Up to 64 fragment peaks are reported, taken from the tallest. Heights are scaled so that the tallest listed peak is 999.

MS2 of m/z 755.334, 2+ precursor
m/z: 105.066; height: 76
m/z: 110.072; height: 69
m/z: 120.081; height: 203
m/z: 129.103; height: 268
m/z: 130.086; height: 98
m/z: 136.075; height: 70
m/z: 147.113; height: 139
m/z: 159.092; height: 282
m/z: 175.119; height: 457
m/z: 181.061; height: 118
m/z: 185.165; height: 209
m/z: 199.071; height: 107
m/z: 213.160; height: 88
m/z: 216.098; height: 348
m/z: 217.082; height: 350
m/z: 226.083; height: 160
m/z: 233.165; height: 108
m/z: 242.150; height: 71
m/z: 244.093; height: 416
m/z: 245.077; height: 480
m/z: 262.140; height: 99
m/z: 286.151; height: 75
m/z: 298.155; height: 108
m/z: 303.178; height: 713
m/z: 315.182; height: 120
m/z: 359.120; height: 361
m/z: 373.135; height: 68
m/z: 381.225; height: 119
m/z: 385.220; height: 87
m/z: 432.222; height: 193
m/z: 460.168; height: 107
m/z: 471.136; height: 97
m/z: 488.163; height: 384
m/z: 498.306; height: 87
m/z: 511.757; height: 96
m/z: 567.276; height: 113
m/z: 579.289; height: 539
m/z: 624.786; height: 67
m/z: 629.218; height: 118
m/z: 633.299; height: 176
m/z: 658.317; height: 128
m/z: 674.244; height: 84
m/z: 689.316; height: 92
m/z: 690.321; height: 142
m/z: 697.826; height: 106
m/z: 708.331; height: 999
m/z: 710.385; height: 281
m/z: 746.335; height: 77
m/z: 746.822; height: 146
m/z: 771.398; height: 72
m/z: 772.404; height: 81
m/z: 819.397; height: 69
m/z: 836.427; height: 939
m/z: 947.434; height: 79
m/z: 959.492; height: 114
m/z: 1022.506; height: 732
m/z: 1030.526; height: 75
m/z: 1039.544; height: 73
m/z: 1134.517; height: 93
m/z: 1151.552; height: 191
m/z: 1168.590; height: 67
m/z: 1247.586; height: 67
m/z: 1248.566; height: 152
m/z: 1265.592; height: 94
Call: DENEWKEFEQR - very strong
PTMs: none
Molecular formula: C65H92N18O24
Theoretical neutral mass: 1508.6532 Da
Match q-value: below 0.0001
Neutral mass: 1508.653 Da
Order not fixed by the main ion series: none
Labelled peaks:
* 120.081 = imm F
* 159.092 = imm W
* 175.119 = y1
* 216.098 = int(EN-CO)
* 217.082 = a2
* 226.083 = int(EN-H2O)
* 244.093 = int(EN)
* 245.077 = b2
* 286.151 = y2-NH3
* 303.178 = y2
* 315.182 = int(WK)
* 359.120 = b3
* 373.135 = int(ENE)
* 432.222 = y3
* 460.168 = a4
* 471.136 = b4-NH3
* 488.163 = b4
* 511.757 = y7(2+)
* 567.276 = y8-H2O(2+)
* 579.289 = y4
* 624.786 = y9-NH3(2+)
* 633.299 = y9(2+)
* 674.244 = b5
* 690.321 = y5-H2O
* 697.826 = y10(2+)
* 708.331 = y5
* 746.335 = parent-H2O(2+)
* 746.822 = parent-NH3(2+)
* 819.397 = y6-NH3
* 836.427 = y6
* 1022.506 = y7
* 1134.517 = y8-NH3
* 1151.552 = y8
* 1247.586 = y9-H2O
* 1248.566 = y9-NH3
* 1265.592 = y9

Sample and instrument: Species: Mus musculus. Recorded for this sample: genotype: wild type. The peptides come from proteins digested with trypsin. Precursors were fragmented using HCD.